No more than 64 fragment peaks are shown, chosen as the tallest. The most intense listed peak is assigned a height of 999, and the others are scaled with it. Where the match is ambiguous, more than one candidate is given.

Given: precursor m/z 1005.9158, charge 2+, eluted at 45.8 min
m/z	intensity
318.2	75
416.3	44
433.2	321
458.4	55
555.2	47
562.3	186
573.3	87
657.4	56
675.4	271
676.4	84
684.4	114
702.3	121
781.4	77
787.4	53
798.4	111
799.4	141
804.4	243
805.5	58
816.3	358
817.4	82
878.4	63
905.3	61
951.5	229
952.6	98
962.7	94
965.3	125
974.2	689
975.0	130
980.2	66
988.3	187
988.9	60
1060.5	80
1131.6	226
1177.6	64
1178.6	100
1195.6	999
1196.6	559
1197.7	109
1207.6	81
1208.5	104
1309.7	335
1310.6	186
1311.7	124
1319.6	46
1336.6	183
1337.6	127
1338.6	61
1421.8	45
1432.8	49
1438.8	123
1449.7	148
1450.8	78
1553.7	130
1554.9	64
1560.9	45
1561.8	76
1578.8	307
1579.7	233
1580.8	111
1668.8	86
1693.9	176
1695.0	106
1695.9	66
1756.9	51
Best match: SPASDDENPM[Oxidation]FELEN[Deamidated]GNK - 90% or SPASDDENPM[Oxidation]FELENGN[Deamidated]K - 5%
The site of the modification is ambiguous.
Mods: oxidation on M10 and deamidation on N15
Formula: C82H123N21O36S
Calculated monoisotopic mass: 2009.8160 Da
Error: +0.5 ppm
Matched intensity: 75%
Protein's organism: Clostridioides difficile
Interpreted peaks for the first candidate: [(318.2, "y3"), (416.3, "y4-17"), (433.2, "y4"), (458.4, "b5"), (555.2, "b6-18"), (562.3, "y5"), (573.3, "b6"), (657.4, "y6-18"), (675.4, "y6"), (676.4, "y6 isotope"), (684.4, "b7-18"), (702.3, "b7"), (787.4, "y7-17"), (798.4, "b8-18"), (799.4, "b8-17"), (804.4, "y7"), (805.5, "y7 isotope"), (816.3, "b8"), (817.4, "b8 isotope"), (878.4, "y15^2"), (951.5, "y8"), (952.6, "y8 isotope"), (962.7, "y17^2"), (1060.5, "b10"), (1177.6, "y10-18"), (1178.6, "y10-17"), (1195.6, "y10"), (1196.6, "y10 isotope"), (1207.6, "b11"), (1309.7, "y11"), (1310.6, "y11 isotope"), (1319.6, "b12-17"), (1336.6, "b12"), (1337.6, "b12 isotope"), (1432.8, "b13-17"), (1438.8, "y12"), (1449.7, "b13"), (1450.8, "b13 isotope"), (1553.7, "y13"), (1554.9, "y13 isotope"), (1578.8, "b14"), (1579.7, "b14 isotope"), (1668.8, "y14"), (1693.9, "b15"), (1695.0, "b15 isotope")]

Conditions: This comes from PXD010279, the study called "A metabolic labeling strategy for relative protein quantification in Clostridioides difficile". The sample derives from Clostridioides difficile 630. Sample details: strain: 630Δerm; material: cells; extract: cytosolic protein fraction; medium: brain heart infusion (BHI) complex medium; time: late exponential phase; internal standard: 15N-labelled cells grown on 15N-CDCM. Proteins were cut into peptides with trypsin. Instrument = LTQ Orbitrap Velos; fragmentation = CID. Fragment m/z values are accurate only to about 0.5.